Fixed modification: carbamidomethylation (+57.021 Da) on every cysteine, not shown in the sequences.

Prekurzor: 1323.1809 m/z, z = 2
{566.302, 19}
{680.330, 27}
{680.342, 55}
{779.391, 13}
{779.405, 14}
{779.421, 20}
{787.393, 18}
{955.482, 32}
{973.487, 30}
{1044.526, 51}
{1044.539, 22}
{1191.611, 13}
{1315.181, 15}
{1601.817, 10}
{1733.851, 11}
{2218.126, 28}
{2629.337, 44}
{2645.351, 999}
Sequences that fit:
- VTVQQGSSSVAPEAIQNAVVNYAQGK (confidence 0.90)
Elemental formula: C113H185N33O40 | Share of listed intensity explained: 89% | Protein match: Baseplate protein J-like barrel domain-containing protein (A0A6M4B7M4) | Neutral mass: 2644.347 Da | Peptide ends: one end was not made by the enzyme | Order taken from the database: V1-Q4, Q5-S8, S9-V10, P12-I15, Q16-V19, Y22-K26
Identified fragments: {"566.302": "y5", "680.342": "y6", "779.405": "y7", "787.393": "b8", "955.482": "b10-H2O", "973.487": "b10", "1044.526": "b11", "1191.611": "y11", "1601.817": "y15", "2218.126": "y22", "2645.351": "parent"}

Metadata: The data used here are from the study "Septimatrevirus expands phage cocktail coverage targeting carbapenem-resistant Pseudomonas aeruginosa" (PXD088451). Proteins were digested with trypsin. Tandem mass spectra were obtained on timsTOF HT.